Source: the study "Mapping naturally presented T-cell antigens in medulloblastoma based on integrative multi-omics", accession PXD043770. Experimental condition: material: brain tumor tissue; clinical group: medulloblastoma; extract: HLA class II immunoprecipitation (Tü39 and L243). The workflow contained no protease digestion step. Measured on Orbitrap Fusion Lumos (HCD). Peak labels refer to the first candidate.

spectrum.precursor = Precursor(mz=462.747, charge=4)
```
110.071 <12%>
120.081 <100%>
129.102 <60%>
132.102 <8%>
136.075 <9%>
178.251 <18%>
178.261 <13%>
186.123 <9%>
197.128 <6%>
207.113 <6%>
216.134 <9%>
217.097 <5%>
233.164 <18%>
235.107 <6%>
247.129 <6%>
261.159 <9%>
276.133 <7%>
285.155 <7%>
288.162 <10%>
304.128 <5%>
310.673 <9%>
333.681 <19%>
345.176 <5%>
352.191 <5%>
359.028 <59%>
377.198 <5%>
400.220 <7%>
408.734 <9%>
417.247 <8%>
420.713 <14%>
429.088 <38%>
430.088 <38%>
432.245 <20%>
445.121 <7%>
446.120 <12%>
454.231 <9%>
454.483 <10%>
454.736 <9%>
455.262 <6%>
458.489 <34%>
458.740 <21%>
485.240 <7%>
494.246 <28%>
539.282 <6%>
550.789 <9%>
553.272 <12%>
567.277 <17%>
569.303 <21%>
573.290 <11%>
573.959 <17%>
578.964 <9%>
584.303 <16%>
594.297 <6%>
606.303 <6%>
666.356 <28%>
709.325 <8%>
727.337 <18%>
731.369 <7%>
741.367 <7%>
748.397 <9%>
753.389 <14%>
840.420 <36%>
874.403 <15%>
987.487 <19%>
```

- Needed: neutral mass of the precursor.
  Mass (neutral) 1846.959 Da, computed as (m/z − 1.00728) × 4.

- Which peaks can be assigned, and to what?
  110.071 -> H immonium, 120.081 -> F immonium, 132.102 -> y1, 186.123 -> internal-GK, 207.113 -> internal-FS-28, 216.134 -> b2, 217.097 -> internal-FS-18, 233.164 -> internal-LF-28, 235.107 -> internal-FS, 247.129 -> y2, 261.159 -> internal-LF, 276.133 -> internal-FQ, 285.155 -> y5^2, 310.673 -> b5^2, 333.681 -> y6^2, 345.176 -> internal-SKE, 377.198 -> y7^2, 420.713 -> y8^2, 432.245 -> y4, 455.262 -> b4-18, 458.489 -> precursor-17^4, 458.740 -> precursor-17^4 M+1, 485.240 -> y9-18^2, 494.246 -> y9^2, 550.789 -> y10^2, 569.303 -> y5, 573.959 -> y15^3, 606.303 -> y11-17^2, 666.356 -> y6, 731.369 -> b6-17, 748.397 -> b6, 753.389 -> y7, 840.420 -> y8, 987.487 -> y9

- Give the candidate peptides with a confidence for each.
  1. KSKEFQLFSSPHGKDL, 99%

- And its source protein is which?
  Serotransferrin (TF, P02787), residues 297 to 312.

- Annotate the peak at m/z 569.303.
  The peak at m/z 569.303 is y5: the last 5 residues (HGKDL), charge 1+.

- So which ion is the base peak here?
  m/z 120.081 represents F immonium, namely the immonium ion of phenylalanine.

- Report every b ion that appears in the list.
  b2, b5 and b6.